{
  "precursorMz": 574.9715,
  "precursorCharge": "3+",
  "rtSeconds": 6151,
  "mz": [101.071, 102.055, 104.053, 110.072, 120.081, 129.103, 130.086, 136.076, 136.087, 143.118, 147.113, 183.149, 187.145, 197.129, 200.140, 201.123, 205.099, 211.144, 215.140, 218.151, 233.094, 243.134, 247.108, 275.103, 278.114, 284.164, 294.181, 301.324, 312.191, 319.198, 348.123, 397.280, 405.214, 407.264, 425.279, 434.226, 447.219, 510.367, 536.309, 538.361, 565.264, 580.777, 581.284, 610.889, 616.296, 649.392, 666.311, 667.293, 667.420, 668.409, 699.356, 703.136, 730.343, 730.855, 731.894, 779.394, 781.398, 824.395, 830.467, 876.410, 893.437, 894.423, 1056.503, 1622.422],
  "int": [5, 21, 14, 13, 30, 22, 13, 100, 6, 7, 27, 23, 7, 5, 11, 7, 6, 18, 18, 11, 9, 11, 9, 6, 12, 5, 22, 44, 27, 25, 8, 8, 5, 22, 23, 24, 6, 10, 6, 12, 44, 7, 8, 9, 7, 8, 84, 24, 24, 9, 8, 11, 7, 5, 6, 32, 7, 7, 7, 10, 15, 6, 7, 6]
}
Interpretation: PLTLLEYNLTMDTAK
Estimated probability: 99%
PTMs: none; Calculated mass: 1721.8910 Da; Mass error: +1.0 ppm; Matched intensity: 72%; Cleavages seen: 13 of 14; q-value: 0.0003; Source protein: WD repeat-containing protein 7 (Wdr7, Q920I9); Taxon: Mus musculus; Neutral mass: 1721.893 Da; Residues whose order the peaks leave open: P1-L2
Fragment assignments: immonium E 102.06, immonium M 104.05, y1-H2O 129.10, y1-NH3 130.09, immonium Y 136.08, y1 147.11, a2 183.15, LT-CO internal 187.15, LT-H2O internal 197.13, y2-H2O 200.14, y2-NH3 201.12, TM-CO internal 205.10, b2 211.14, LT internal 215.14, y2 218.15, TM internal 233.09, LE internal 243.13, YN internal 278.11, b3-H2O 294.18, b3 312.19, y3 319.20, TMD internal 348.12, a4 397.28, b4-H2O 407.26, b4 425.28, y4 434.23, y8²⁺ 447.22, a5 510.37, b5 538.36, y5 565.26, b6-H2O 649.39, y6 666.31, y7 779.39, b7 830.47, y8-NH3 876.41, y8 893.44, y9 1056.50

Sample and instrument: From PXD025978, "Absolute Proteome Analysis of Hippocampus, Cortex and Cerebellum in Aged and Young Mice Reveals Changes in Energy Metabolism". Sample origin: Mus musculus. Sample conditions: strain: C57BL/10J; extract: SDS lysate, MED FASP LysC and trypsin digest. Protein digestion was performed with trypsin. The spectra come from Q Exactive HF, and fragmentation was by HCD.